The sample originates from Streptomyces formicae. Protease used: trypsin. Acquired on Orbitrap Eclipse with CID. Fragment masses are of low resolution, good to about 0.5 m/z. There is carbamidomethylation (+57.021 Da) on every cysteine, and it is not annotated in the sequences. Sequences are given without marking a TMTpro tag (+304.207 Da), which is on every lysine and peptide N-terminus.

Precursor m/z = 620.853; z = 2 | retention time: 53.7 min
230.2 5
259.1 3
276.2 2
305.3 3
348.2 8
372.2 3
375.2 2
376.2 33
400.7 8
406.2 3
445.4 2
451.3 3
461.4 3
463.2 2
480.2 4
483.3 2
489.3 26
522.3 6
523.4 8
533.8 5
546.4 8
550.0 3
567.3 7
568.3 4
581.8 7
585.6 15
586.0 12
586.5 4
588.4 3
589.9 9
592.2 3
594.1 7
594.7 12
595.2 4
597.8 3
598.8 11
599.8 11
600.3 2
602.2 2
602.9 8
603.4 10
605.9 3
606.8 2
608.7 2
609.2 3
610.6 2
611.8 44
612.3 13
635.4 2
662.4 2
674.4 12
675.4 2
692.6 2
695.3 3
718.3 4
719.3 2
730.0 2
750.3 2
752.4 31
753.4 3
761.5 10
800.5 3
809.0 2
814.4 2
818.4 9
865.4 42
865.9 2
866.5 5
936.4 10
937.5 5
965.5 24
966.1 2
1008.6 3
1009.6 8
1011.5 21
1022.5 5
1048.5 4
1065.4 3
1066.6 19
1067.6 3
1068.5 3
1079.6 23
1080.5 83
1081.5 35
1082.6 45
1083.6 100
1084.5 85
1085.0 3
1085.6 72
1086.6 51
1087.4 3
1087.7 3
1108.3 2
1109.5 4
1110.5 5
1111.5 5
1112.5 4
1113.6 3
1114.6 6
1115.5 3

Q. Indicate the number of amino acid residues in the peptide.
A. Its length is 9 residues.

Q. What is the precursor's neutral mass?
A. 1239.691 Da; that is (m/z − 1.00728) times 2.

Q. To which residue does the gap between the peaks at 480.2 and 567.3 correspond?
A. That is a gap of 87.1, so it matches serine (S) (residue mass 87.0).

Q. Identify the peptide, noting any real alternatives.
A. ALGQSGFTR 99%

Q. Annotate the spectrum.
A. prec-H2O²⁺ (611.8), y8 (865.4), b1 (376.2), y7 (752.4), b2 (489.3), b7 (965.5), b8 (1066.6), b4 (674.4), b5 (761.5), b6 (818.4), b3 (546.4), a1 (348.2), y5 (567.3), y4 (480.2), b8-H2O (1048.5), b8+i (1067.6), y2-NH3 (259.1), y7+i (753.4), a2 (461.4), y6 (695.3), y3-NH3 (406.2), b6-H2O (800.5), y4-NH3 (463.2), y2 (276.2), b4+i (675.4)

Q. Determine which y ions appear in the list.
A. y2, y4, y5, y6, y7 and y8.

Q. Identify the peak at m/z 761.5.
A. Assignment for m/z 761.5: b5, i.e. the first 5 residues (ALGQS), charge 1+.

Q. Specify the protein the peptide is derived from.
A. 3-dehydroquinate synthase (aroB, A0A291Q465), residues 93 to 101.